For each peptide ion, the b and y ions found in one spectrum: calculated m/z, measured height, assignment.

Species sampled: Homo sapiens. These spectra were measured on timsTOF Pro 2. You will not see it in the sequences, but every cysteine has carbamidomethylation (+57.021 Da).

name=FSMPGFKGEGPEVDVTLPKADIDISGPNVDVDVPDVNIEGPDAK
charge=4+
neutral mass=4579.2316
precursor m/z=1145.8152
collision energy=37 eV
1681.828,23[y16]  1664.308,40[b32^2+]  1582.760,17[y15]  1502.261,29[y29^2+]  1467.733,21[y14]  1368.664,31[y13]  1344.665,50[b26^2+]  1316.154,20[b25^2+]  1272.638,6[b24^2+]  1253.637,27[y12]
1158.583,17[b22^2+]  1154.569,60[y11]  1044.527,42[b20^2+]  1038.471,53[b10]  1018.992,23[y20^2+]  975.476,44[y19^2+]  946.965,46[y18^2+]  942.489,44[y9]  896.435,22[b17^2+]  843.421,100[y8]
729.378,21[y7]  682.321,75[b13^2+]  627.322,47[y12^2+]  616.294,36[y6]  577.788,38[y11^2+]  487.251,31[y5]  430.230,42[y4]  366.148,31[b3]

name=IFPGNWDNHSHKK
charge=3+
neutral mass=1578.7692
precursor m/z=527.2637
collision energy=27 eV
750.401,29[y6]  733.850,34[y12^2+]  715.356,19[b6]  660.316,84[y11^2+]  636.358,77[y5]  611.789,100[y10^2+]  583.279,41[y9^2+]  499.299,48[y4]  375.704,53[y6^2+]  261.160,30[b2]

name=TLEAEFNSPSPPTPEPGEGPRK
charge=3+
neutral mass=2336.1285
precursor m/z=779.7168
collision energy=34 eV
1371.643,77[b13]  1164.601,72[y11]  1076.490,53[b10]  1062.006,62[y20^2+]  997.484,64[y19^2+]  966.500,52[y9]  961.966,50[y18^2+]  897.444,86[y17^2+]  892.405,65[b8]  869.448,64[y8]
805.373,42[b7]  766.889,66[y15^2+]  740.405,47[y7]  723.373,64[y14^2+]  674.846,49[y13^2+]  631.330,81[y12^2+]  586.331,70[y5]  544.261,41[b5]  483.754,47[y9^2+]  415.219,57[b4]
344.182,100[b3]